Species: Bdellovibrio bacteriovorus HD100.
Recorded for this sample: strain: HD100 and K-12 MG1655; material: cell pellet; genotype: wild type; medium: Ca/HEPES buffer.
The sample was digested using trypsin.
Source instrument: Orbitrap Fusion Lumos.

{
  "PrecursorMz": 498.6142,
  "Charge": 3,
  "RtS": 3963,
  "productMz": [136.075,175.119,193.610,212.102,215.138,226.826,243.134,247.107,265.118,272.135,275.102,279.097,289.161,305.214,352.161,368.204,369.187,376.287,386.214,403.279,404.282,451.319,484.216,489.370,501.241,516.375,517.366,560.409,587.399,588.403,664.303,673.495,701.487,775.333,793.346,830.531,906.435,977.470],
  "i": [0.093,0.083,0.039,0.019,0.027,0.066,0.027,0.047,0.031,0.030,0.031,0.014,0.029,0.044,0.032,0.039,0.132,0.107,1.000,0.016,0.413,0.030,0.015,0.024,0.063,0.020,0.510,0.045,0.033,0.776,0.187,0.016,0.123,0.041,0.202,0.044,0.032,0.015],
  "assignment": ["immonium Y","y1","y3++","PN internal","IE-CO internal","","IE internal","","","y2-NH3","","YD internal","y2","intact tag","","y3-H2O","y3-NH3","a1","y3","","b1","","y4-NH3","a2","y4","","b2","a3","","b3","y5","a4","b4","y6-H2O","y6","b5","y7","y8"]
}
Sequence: (+304.21)-VIAIEYDPNR
Probability: 99%
Formula: C61[13C]7H109N15[15N]2O20
Calculated monoisotopic mass: 1492.8210 Da
Precursor error: -0.2 ppm
Explained intensity: 93%
Bond coverage: 9 of 9
Protein's organism: Bdellovibrio bacteriovorus
Order taken from the database: none